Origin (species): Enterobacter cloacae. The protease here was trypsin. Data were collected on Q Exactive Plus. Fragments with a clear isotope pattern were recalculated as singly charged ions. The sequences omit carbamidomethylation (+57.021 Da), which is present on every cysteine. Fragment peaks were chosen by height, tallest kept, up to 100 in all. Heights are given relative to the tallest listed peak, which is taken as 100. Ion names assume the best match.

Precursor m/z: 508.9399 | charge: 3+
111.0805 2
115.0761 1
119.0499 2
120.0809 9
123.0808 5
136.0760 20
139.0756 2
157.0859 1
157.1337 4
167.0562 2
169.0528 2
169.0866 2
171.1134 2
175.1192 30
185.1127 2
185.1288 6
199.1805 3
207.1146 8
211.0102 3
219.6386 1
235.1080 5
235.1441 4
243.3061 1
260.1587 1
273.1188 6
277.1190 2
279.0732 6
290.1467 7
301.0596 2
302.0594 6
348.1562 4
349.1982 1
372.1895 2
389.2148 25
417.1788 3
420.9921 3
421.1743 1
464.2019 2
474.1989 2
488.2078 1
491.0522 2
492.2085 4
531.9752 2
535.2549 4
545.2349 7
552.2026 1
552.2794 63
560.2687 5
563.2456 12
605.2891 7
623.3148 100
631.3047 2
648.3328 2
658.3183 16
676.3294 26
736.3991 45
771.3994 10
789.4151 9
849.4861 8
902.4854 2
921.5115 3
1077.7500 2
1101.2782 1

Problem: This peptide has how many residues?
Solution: 14 residues in total.

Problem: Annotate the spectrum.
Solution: 175.1192 -> y1 +R | 290.1467 -> y2 +D | 389.2148 -> y3 +V | 552.2794 -> y4 +Y | 623.3148 -> y5 +A | 736.3991 -> y6 +L | 849.4861 -> y7 +L | 171.1134 -> b2 +IG | 605.2891 -> b6 | 676.3294 -> b7 +A | 789.4151 -> b8 +L | 273.1188 -> y2-17 | 372.1895 -> y3-17 | 535.2549 -> y4-17 | 658.3183 -> b7-18 | 771.3994 -> b8-18 | 648.3328 -> a7 | 157.1337 -> internal AL-28 | 185.1288 -> internal AL | 207.1146 -> internal SF-28 | 235.1080 -> internal SF | 277.1190 -> internal FE | 348.1562 -> internal FEA | 421.1743 -> internal GSFE | 120.0809 -> Imm-F | 136.0760 -> Imm-Y

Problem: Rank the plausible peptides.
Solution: IGSFEAALLAYVDR
Assignment confidence: high, 99%